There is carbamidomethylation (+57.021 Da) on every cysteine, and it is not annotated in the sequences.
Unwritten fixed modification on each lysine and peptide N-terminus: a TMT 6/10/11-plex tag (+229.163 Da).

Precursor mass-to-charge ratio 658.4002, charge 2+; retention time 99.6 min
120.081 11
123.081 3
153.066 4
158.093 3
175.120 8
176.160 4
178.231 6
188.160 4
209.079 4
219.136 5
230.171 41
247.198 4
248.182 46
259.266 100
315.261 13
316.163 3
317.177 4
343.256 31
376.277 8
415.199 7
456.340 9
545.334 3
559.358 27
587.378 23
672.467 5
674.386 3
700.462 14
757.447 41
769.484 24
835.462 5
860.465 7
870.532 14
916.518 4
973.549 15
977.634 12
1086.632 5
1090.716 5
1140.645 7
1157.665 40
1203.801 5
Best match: LIWDLIGTR [99%]
PTMs: only the fixed ones | Molecular formula: C59[13C]4H103N14[15N]O15 | Calculated mass: 1314.7863 Da | Precursor error: -0.3 ppm | Explained intensity: 38% | Backbone bonds with an ion: 6 of 8 | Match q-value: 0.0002 | Taxon: Bacillus subtilis
Marked peaks:
y1-NH3 158.093
y1 175.120
tag ion 230.171
a1 315.261
y3-NH3 316.163
b1 343.256
internal IWD 415.199
b2 456.340
y5 559.358
y6 674.386
b4 757.447
y7 860.465
b5 870.532
y8 973.549

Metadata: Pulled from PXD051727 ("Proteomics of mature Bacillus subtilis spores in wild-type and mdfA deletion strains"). The sample was sourced from Bacillus subtilis PY79. The sample: strain: PY79; material: mature spores; extract: high pH reversed-phase peptide fraction; fraction: 8. Proteolysis was carried out with trypsin. MS/MS acquired on Orbitrap Fusion.